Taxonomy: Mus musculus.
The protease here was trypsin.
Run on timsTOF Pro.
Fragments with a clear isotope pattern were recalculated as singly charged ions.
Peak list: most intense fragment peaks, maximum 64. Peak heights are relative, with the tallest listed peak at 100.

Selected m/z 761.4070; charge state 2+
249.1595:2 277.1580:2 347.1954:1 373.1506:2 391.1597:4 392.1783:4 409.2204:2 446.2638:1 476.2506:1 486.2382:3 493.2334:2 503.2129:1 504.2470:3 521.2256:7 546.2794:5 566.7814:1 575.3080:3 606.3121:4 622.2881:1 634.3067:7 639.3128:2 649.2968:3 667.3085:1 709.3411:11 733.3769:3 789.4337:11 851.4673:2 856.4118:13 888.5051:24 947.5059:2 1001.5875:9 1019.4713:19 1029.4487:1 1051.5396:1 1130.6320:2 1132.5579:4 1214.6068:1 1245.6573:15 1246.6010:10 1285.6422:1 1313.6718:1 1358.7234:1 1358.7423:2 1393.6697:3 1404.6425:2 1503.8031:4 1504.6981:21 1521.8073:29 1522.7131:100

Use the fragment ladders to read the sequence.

Precursor m/z = 761.4070, charge = 2+, neutral mass = 1520.799 Da.

y-ion series, C-terminus onward, starting at 19.018 (water plus a proton):
y 347.1954: +328.1776 = an unread stretch
y 446.2638: +99.0684 = V
y 575.3080: +129.0442 = E
y 789.4337: +214.1257 = tentatively L/I + T, order unknown
y 888.5051: +99.0714 = V
y 1001.5875: +113.0824 = L/I
y 1130.6320: +129.0445 = E
y 1245.6573: +115.0253 = D
y 1358.7423: +113.0850 = L/I
From the final y ion to the full peptide (MH+): 163.06 = Y

The b series goes from the N-terminus, and its starting value is a proton (1.007):
b2 277.1580: +276.1507 = tentatively L/I + Y, order unknown
b3 392.1783: +115.0203 = D
b4 521.2256: +129.0473 = E
b5 634.3067: +113.0811 = L/I
b6 733.3769: +99.0702 = V
b 947.5059: +214.1290 = tentatively L/I + T, order unknown

That gives YLDELV[214.1290]EV[328.1776]; these steps do not settle the rest. L is written for L/I.

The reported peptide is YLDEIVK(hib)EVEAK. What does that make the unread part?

- K(hib): calculated 214.132, observed 214.1290
- EAK: calculated 328.175, observed 328.1776
Whole peptide: calculated 1520.797 Da, measured 1520.799.

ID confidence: 90%
Interpreted peaks:
347.1954	y3 +EAK
446.2638	y4 +V
575.3080	y5 +E
789.4337	y6 +K(hib)
888.5051	y7 +V
1001.5875	y8 +I
1130.6320	y9 +E
1245.6573	y10 +D
1358.7423	y11 +L
277.1580	b2 +YL
392.1783	b3 +D
521.2256	b4 +E
634.3067	b5 +I
733.3769	b6 +V
947.5059	b7 +K(hib)
503.2129	b4-18
249.1595	a2
493.2334	a4
606.3121	a5
1521.8073	precursor